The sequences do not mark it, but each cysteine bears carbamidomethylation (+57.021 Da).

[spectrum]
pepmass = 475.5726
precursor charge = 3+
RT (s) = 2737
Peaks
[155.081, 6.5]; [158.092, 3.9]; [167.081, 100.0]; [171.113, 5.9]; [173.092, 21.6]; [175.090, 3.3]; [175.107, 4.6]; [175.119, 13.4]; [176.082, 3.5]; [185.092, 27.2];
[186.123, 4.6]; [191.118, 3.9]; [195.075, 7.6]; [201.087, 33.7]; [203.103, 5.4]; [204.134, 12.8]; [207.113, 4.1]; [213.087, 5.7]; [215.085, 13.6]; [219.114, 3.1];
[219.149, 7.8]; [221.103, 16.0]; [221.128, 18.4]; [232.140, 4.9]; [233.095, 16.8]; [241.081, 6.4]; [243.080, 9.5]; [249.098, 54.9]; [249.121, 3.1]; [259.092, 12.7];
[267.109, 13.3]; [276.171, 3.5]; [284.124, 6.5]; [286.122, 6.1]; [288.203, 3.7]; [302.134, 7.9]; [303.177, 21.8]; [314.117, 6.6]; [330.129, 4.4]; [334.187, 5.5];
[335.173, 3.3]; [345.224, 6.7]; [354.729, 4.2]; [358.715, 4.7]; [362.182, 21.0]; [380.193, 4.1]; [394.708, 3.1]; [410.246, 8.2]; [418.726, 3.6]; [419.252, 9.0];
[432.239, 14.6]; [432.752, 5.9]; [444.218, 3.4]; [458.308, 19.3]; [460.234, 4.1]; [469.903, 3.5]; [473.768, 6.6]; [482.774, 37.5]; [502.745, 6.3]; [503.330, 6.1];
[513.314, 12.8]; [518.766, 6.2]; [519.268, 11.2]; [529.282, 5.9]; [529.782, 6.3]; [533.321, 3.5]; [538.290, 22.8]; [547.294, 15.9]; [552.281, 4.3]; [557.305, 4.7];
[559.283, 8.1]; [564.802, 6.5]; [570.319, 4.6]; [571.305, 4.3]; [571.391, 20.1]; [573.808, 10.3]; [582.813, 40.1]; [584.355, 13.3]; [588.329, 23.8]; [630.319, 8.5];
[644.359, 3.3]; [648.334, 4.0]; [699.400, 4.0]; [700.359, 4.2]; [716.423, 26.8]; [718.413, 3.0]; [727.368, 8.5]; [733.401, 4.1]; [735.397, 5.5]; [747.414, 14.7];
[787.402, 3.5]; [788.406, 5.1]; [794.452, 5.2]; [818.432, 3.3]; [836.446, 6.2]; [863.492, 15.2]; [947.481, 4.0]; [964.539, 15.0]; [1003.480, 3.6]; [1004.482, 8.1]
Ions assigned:
y2: 204.134
y3: 335.173
y5: 588.329
y6: 716.423
y6++: 358.715
y7: 863.492
y8: 964.539
y8++: 482.774
y9++: 547.294
y10++: 582.813
y11++: 648.334
y2-H2O: 186.123
y5-NH3: 571.305
y6-NH3: 699.400
y8-H2O++: 473.768
y9-H2O++: 538.290
y10-H2O++: 573.808
b2-H2O: 243.080
b3-H2O: 314.117
a2: 233.095
int(AET-H2O): 284.124
int(PMG): 286.122
int(AET): 302.134
int(TFKR): 533.321
Suggested sequence: EMAETFKRPMGK (prob. 0.99)
Modifications: none; Calculated mass: 1423.6952 Da; Backbone bonds with an ion: 9 of 11; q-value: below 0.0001; From protein: Aconitate hydratase (acnA, Q5LR20); Neutral mass: 1423.696 Da; Stretches of unproven order: R8-P9, G11-K12

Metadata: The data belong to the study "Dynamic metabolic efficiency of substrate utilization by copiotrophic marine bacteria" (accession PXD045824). Organisms in this study: Alteromonas macleodii and Ruegeria pomeroyi DSS-3. The sample: strain: DSS-3; material: cells; medium: glucose + acetate. The sample was digested using trypsin. For these measurements the instrument was Orbitrap Fusion.